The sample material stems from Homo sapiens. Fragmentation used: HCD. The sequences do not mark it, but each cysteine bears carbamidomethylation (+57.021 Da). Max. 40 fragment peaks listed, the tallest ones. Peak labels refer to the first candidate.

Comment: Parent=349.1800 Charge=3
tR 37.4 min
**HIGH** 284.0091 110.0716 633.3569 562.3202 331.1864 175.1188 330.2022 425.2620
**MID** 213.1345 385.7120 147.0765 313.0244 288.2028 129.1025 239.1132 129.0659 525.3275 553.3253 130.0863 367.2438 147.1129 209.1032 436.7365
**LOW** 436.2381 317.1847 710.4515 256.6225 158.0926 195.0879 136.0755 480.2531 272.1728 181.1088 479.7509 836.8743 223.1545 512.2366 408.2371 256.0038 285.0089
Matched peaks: 110.0716 imm(H); 147.0765 a2+; 158.0926 y1-NH3+; 175.1188 y1+; 181.1088 int HA-CO; 209.1032 int HA; 213.1345 y3++; 239.1132 int TH; 288.2028 y2+; 317.1847 y5++; 385.7120 y6++; 408.2371 y3-NH3+; 425.2620 y3+; 436.2381 y7++; 479.7509 y8++; 480.2531 y8++ 13C; 562.3202 y4+; 633.3569 y5+
Call: SSTHAHHLR - 0.99
Calculated mass: 1044.5213 Da
Precursor error: -3.0 ppm
Matched intensity: 54%
Cleavages seen: 8 of 8
Species: Homo sapiens
Observed mass: 1044.518 Da
Residues the ladder does not order: none